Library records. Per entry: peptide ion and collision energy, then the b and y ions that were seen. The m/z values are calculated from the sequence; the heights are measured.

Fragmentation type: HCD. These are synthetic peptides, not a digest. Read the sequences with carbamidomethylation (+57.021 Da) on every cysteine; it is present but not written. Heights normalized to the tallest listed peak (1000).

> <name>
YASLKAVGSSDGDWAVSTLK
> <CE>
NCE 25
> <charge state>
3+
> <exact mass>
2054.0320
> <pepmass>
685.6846
147.113 | 100 = y1+
235.108 | 531 = b2+
260.197 | 61 = y2+
322.140 | 105 = b3+
361.245 | 109 = y3+
395.727 | 18 = b8++
402.734 | 219 = y7++
435.224 | 36 = b4+
439.243 | 17 = b9++
448.277 | 551 = y4+
460.248 | 41 = y8++
488.759 | 14 = y9++
540.272 | 97 = b11++
546.272 | 16 = y10++
547.345 | 590 = y5+
563.319 | 35 = b5+
568.783 | 29 = b12++
589.788 | 48 = y11++
618.382 | 1000 = y6+
626.296 | 141 = b13++
633.304 | 29 = y12++
634.356 | 91 = b6+
661.815 | 34 = y13++
711.349 | 34 = y14++
719.336 | 172 = b14++
733.424 | 240 = b7+
754.854 | 97 = b15++
790.446 | 97 = b8+
804.461 | 462 = y7+
810.915 | 119 = y16++
867.457 | 68 = y17++
877.478 | 141 = b9+
910.973 | 471 = y18++
919.488 | 189 = y8+
946.492 | 181 = y19++
964.510 | 61 = b10+
976.510 | 292 = y9+
1079.537 | 73 = b11+
1091.537 | 142 = y10+
1136.558 | 34 = b12+
1178.569 | 59 = y11+
1251.585 | 258 = b13+
1322.622 | 80 = y13+

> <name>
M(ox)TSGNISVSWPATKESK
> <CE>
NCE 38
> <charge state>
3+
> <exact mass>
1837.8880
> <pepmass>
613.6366
147.113 | 312 = y1+
234.145 | 164 = y2+
249.090 | 156 = b2+
363.187 | 124 = y3+
380.714 | 133 = y7++
491.282 | 163 = y4+
507.187 | 117 = b5+
517.269 | 51 = y9++
592.330 | 201 = y5+
620.271 | 105 = b6+
663.367 | 167 = y6+
707.303 | 41 = b7+
752.394 | 34 = y14++
760.420 | 1000 = y7+
946.499 | 122 = y8+
1033.531 | 169 = y9+
1132.600 | 44 = y10+
1219.632 | 40 = y11+

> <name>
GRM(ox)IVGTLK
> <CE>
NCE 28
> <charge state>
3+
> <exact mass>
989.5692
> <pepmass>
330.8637
147.113 | 536 = y1+
181.086 | 283 = b3++
214.130 | 258 = b2+
260.197 | 331 = y2+
361.165 | 797 = b3+
361.245 | 98 = y3+
418.266 | 1000 = y4+
474.249 | 923 = b4+
517.334 | 169 = y5+
630.339 | 123 = b6+

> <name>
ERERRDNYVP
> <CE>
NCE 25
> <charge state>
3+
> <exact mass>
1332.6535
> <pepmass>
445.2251
116.071 | 772 = y1+
215.139 | 40 = y2+
286.151 | 10 = b2+
364.202 | 26 = b5++
415.194 | 24 = b3+
421.715 | 125 = b6++
460.241 | 20 = y7++
478.736 | 54 = b7++
560.268 | 385 = b8++
609.802 | 1000 = b9++

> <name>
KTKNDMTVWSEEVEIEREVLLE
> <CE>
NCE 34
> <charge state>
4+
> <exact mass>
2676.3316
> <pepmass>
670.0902
148.060 | 1000 = y1+
230.150 | 17 = b2+
261.145 | 362 = y2+
374.229 | 26 = y3+
459.739 | 44 = b8++
552.779 | 65 = b9++
587.315 | 54 = b5+
596.295 | 31 = b10++
660.816 | 73 = b11++
692.674 | 34 = b17+++
718.355 | 29 = b6+
725.338 | 129 = b12++
735.688 | 122 = b18+++
774.872 | 61 = b13++
806.405 | 21 = b20+++
819.403 | 28 = b7+
839.393 | 42 = b14++
887.483 | 34 = y7+
918.471 | 98 = b8+
1000.567 | 20 = y8+
1038.507 | 20 = b17++
1103.028 | 179 = b18++
1103.533 | 145 = y18++
1104.551 | 64 = b9+
1129.610 | 35 = y9+
1152.562 | 147 = b19++
1209.104 | 69 = b20++

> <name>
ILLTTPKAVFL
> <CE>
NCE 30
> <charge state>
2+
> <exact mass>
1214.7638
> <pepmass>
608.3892
132.102 | 260 = y1+
227.175 | 1000 = b2+
279.170 | 352 = y2+
340.259 | 68 = b3+
419.773 | 28 = b8++
674.424 | 424 = y6+
775.471 | 183 = y7+
838.540 | 104 = b8+
876.519 | 231 = y8+
937.608 | 347 = b9+
989.603 | 524 = y9+
1084.677 | 86 = b10+
1102.687 | 74 = y10+

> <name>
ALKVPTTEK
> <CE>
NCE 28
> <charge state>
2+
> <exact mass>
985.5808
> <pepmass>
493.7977
147.113 | 76 = y1+
185.128 | 118 = b2+
276.155 | 27 = y2+
288.155 | 12 = y5++
313.223 | 100 = b3+
377.203 | 50 = y3+
401.737 | 492 = y7++
412.292 | 346 = b4+
458.279 | 130 = y8++
478.251 | 30 = y4+
509.345 | 3 = b5+
575.304 | 1000 = y5+
610.392 | 7 = b6+
674.372 | 546 = y6+
711.440 | 11 = b7+
802.467 | 396 = y7+
840.483 | 20 = b8+
915.551 | 10 = y8+

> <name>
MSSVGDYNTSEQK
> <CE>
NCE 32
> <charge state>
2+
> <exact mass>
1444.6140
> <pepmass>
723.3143
147.113 | 48 = y1+
219.080 | 165 = b2+
275.171 | 91 = y2+
306.112 | 226 = b3+
404.214 | 42 = y3+
405.180 | 16 = b4+
462.202 | 7 = b5+
491.246 | 153 = y4+
570.762 | 26 = y10++
577.229 | 18 = b6+
592.294 | 145 = y5+
614.278 | 13 = y11++
657.794 | 12 = y12++
706.337 | 137 = y6+
869.400 | 216 = y7+
984.427 | 138 = y8+
1041.448 | 1000 = y9+
1140.517 | 111 = y10+
1227.549 | 124 = y11+
1314.581 | 94 = y12+

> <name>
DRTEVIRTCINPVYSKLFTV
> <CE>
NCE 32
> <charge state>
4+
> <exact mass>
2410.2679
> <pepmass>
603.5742
118.086 | 40 = y1+
219.134 | 35 = y2+
272.135 | 4 = b2+
301.151 | 10 = b5++
357.693 | 3 = b6++
377.857 | 9 = b9+++
415.552 | 4 = b10+++
429.242 | 11 = y7++
435.743 | 17 = b7++
453.566 | 21 = b11+++
485.917 | 22 = b12+++
486.267 | 28 = b8++
502.226 | 22 = b4+
527.303 | 26 = y9++
566.282 | 259 = b9++
601.294 | 24 = b5+
602.305 | 7 = b15+++
604.334 | 114 = y15+++
607.381 | 23 = y5+
622.824 | 218 = b10++
679.846 | 1000 = b11++
682.698 | 5 = b17+++
694.413 | 45 = y6+
714.378 | 5 = b6+
728.372 | 14 = b12++
731.721 | 6 = b18+++
777.906 | 64 = b13++
857.477 | 172 = y7+
902.954 | 12 = b15++
956.545 | 6 = y8+
1053.598 | 7 = y9+